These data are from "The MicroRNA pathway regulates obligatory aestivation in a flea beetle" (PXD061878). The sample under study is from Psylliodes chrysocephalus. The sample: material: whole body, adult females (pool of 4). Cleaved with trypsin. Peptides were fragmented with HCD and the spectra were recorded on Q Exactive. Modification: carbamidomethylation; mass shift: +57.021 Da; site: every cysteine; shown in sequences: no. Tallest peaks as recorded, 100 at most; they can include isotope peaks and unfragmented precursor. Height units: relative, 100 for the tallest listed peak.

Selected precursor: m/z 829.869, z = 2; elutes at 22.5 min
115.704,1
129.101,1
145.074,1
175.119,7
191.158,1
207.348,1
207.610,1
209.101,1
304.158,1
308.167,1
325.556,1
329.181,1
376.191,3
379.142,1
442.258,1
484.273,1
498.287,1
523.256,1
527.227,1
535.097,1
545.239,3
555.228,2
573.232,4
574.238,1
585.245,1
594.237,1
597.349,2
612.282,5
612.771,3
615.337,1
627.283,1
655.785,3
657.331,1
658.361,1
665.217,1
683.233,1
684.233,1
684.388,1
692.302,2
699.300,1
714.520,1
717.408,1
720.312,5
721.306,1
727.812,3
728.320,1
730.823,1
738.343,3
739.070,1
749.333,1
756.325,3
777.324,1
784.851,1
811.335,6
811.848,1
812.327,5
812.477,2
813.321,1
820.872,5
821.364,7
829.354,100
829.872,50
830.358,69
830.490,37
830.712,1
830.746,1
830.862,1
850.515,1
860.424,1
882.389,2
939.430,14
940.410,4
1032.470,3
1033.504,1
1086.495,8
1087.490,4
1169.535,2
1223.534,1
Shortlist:
  FGGSSHFGGSSQFGGSR [99%]
Mods: none | Matched intensity: 22% | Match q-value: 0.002 | Organism: Psylliodes chrysocephalus | Measured neutral mass: 1657.723 Da | Residues whose order the peaks leave open: G3-S4, G9-S10, S11-Q12
Fragment annotation: y1 at 175.12, y4 at 376.19, y5 at 523.26, a6 at 545.24, b6-H2O at 555.23, b6 at 573.23, b6 isotope at 574.24, y12²⁺ at 612.28, y13²⁺ at 655.79, b15²⁺ at 699.30, b7 at 720.31, y7-NH3 at 721.31, y15²⁺ at 727.81, y7 at 738.34, a8 at 749.33, y16²⁺ at 756.33, b8 at 777.32, precursor-H2O²⁺ at 820.87, precursor-NH3²⁺ at 821.36, y9 at 882.39, y10 at 939.43, y11 at 1086.50, y11 isotope at 1087.49, y12 at 1223.53